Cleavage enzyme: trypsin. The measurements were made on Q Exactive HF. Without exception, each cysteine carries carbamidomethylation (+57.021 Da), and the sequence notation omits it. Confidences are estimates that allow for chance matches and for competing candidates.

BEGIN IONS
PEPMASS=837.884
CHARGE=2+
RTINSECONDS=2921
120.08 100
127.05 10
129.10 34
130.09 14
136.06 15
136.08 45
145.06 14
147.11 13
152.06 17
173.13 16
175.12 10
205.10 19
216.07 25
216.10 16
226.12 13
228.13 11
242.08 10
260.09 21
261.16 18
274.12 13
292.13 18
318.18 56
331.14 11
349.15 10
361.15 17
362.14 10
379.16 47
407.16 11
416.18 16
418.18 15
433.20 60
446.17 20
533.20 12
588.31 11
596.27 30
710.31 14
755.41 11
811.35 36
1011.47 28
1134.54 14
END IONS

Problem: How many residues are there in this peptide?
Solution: 16 residues in total.

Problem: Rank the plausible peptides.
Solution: SN(+0.98)GFGSITVTNYN(+0.98)GNK (95%)

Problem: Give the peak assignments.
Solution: y1 = 147.11 | y2 = 261.16 | y3 = 318.18 | y4 = 433.20 | y5 = 596.27 | y6 = 710.31 | y7 = 811.35 | y9 = 1011.47 | b3 = 260.09 | b4 = 407.16 | y1-H2O = 129.10 | y1-NH3 = 130.09 | y4-NH3 = 416.18 | b3-H2O = 242.08 | b5-H2O = 446.17 | b6-H2O = 533.20 | a4 = 379.16 | int(GS-H2O) = 127.05 | int(GS) = 145.06 | int(GF) = 205.10 | int(TN) = 216.10 | int(FGS-H2O) = 274.12 | int(FGS) = 292.13 | int(GFGS) = 349.15 | imm. F = 120.08 | imm. Y = 136.08

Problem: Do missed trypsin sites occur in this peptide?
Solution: Zero missed sites.

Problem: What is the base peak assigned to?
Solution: m/z 120.08 is due to imm. F, that is, the immonium ion of phenylalanine.

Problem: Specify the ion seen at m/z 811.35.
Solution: At m/z 811.35 the ion is y7, which denotes the last 7 residues (TNYNGNK), charge 1+.

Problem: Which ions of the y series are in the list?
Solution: y1, y2, y3, y4, y5, y6, y7 and y9.